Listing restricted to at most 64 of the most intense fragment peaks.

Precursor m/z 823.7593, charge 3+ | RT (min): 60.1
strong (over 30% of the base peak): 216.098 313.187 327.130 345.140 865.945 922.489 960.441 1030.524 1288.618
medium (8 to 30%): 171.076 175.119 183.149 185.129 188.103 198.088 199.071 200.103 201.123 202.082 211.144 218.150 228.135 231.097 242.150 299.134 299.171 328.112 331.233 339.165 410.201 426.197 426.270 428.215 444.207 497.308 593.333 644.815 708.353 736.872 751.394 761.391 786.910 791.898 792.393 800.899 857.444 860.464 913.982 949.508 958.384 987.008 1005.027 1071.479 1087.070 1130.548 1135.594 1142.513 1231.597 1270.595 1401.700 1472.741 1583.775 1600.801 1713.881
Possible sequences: {"NTEVQALIQALGTGIHDDFDIAK": 0.99}
Mods: none | Error: +0.5 ppm | Intensity explained: 65% | Bonds covered: 17 of 22 | Protein: DNA gyrase subunit B (gyrB, Q0RUP2) | Organism: Frankia alni | Neutral mass: 2468.256 Da
Fragment annotation:
  185.129 int(AL)
  188.103 a2
  198.088 b2-H2O
  199.071 b2-NH3
  200.103 int(QA)
  201.123 y2-NH3
  216.098 b2
  218.150 y2
  228.135 int(VQ)
  231.097 int(TE)
  242.150 int(IQ)
  299.171 int(VQA)
  313.187 int(QAL)
  327.130 b3-H2O
  328.112 b3-NH3
  331.233 y3
  345.140 b3
  426.197 b4-H2O
  426.270 int(QALI)
  428.215 int(EVQA)
  444.207 b4
  593.333 y5
  644.815 y12 2+
  708.353 y6
  736.872 y14 2+
  791.898 y15-H2O 2+
  792.393 y15-NH3 2+
  800.899 y15 2+
  857.444 y16 2+
  913.982 y17 2+
  949.508 y18 2+
  960.441 y8
  1005.027 y19-NH3 2+
  1130.548 y10
  1231.597 y11
  1270.595 y12-H2O
  1288.618 y12
  1401.700 y13
  1472.741 y14
  1583.775 y15-NH3
  1600.801 y15
  1713.881 y16

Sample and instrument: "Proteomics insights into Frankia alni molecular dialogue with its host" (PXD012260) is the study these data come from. In terms of species, the sample is from Frankia alni ACN14a. The sample: strain: ACN14a. Proteins were cut into peptides with trypsin. Spectrometer: Q Exactive.